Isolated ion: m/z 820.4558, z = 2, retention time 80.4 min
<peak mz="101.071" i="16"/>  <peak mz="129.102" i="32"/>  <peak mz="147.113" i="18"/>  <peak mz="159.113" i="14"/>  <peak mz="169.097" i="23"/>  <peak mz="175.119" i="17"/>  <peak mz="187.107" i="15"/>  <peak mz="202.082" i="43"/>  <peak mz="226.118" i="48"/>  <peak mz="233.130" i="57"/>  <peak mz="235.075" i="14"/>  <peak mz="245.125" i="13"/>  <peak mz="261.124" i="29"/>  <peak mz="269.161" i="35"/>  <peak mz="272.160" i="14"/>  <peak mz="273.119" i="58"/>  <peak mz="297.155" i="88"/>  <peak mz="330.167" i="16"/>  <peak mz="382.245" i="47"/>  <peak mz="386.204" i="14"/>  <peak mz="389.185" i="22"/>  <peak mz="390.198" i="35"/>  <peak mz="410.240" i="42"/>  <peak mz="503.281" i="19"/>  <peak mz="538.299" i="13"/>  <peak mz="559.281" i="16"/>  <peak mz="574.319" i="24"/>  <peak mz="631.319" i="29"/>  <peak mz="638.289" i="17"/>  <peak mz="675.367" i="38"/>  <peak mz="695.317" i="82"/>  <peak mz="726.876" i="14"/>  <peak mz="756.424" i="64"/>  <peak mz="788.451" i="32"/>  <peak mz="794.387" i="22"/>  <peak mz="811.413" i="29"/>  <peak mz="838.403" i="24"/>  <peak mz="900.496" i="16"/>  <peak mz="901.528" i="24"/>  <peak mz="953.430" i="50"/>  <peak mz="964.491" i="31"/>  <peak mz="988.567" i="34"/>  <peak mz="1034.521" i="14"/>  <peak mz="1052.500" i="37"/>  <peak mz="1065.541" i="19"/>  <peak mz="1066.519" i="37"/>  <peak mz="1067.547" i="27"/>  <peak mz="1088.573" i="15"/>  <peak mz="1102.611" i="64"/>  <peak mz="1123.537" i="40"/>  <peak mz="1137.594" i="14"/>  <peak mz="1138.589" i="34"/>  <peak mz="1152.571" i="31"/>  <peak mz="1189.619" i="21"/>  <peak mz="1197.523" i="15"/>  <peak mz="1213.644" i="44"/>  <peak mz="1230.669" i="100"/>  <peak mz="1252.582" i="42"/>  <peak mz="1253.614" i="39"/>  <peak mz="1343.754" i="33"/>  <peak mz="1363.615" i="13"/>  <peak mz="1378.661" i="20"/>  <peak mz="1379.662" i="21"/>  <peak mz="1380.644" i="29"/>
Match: AGPAIQNSLLTAINEK
Assignment confidence: 0.99
Mods: none
Elemental formula: C71H122N20O24
Mass error: +1.8 ppm
Backbone bonds with an ion: 13 of 15
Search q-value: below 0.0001
Stretches of unproven order: A1-G2, N14-E15
Fragment matches:
y11: 1230.669
b4: 297.155
y14^2: 756.424
y10: 1102.611
b3: 226.118
a5: 382.245
y11-NH3: 1213.644
b5: 410.240
y6: 675.367
a4: 269.161
y3: 390.198
y9: 988.567
y12: 1343.754
y7: 788.451
y1-H2O: 129.102
y5: 574.319
y8: 901.528
y4: 503.281
y1: 147.113
a2: 101.071
b6: 538.299
Probable co-eluting peptide: NSALTSTGLVPFM(ox)ER, 2+, precursor 819.91. Ions: y1 175.119, b2 202.082, b3 273.119, b4 386.204, y5 695.317, y6 794.387, y8 964.491, y9 1065.541, y10 1152.571, y11 1253.614

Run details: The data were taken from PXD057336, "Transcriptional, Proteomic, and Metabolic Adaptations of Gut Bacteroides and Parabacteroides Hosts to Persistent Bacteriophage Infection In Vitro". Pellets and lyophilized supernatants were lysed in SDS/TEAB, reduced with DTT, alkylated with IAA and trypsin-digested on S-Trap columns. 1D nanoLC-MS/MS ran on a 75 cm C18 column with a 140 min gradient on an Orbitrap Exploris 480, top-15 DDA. The proteins had been digested by trypsin. Instrument: Orbitrap Exploris 480 (fragmentation by HCD).